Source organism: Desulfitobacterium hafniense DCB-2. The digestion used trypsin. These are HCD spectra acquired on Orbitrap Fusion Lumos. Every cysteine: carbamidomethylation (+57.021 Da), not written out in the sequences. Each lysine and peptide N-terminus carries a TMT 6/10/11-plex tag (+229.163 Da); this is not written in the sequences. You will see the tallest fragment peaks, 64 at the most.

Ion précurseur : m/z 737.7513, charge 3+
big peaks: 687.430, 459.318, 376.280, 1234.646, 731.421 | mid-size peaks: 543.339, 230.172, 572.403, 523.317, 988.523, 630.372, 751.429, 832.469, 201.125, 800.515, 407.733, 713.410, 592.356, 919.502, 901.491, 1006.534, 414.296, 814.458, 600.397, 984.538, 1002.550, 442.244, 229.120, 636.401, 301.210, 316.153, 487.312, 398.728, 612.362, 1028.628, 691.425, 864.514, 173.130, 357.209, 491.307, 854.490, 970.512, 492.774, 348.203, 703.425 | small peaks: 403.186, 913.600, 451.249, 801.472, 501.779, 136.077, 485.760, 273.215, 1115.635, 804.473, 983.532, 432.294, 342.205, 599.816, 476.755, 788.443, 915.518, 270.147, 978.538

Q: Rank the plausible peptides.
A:
1. ALESTTSSLDLLDIM(+15.99)K, probability 99%

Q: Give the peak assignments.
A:
int(SL-CO)	173.130
int(SL)	201.125
int(LD)	229.120
cleaved tag	230.172
a(1)+	273.215
b(1)+	301.210
int(SLD)	316.153
int(LDL)	342.205
y(1)+	376.280
int(SSLD)	403.186
b(2)+	414.296
y(2)-CH4SO+	459.318
y(2)+	523.317
b(3)+	543.339
y(3)-CH4SO+	572.403
b(4)-H2O+	612.362
b(4)+	630.372
y(3)+	636.401
y(4)-CH4SO+	687.430
a(5)+	703.425
b(5)-H2O+	713.410
b(5)+	731.421
y(4)+	751.429
y(5)-CH4SO+	800.515
a(6)+	804.473
b(6)-H2O+	814.458
b(6)+	832.469
y(5)+	864.514
b(7)-H2O+	901.491
y(6)-CH4SO+	913.600
b(7)+	919.502
a(8)+	978.538
b(8)-H2O+	988.523
b(8)+	1006.534
y(7)-CH4SO+	1028.628
b(10)+	1234.646

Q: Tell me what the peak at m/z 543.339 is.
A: The ion at m/z 543.339 is b(3)+, corresponding to the first 3 residues (ALE), charge 1+.

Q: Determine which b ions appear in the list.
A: b1, b2, b3, b4, b5, b6, b7, b8 and b10.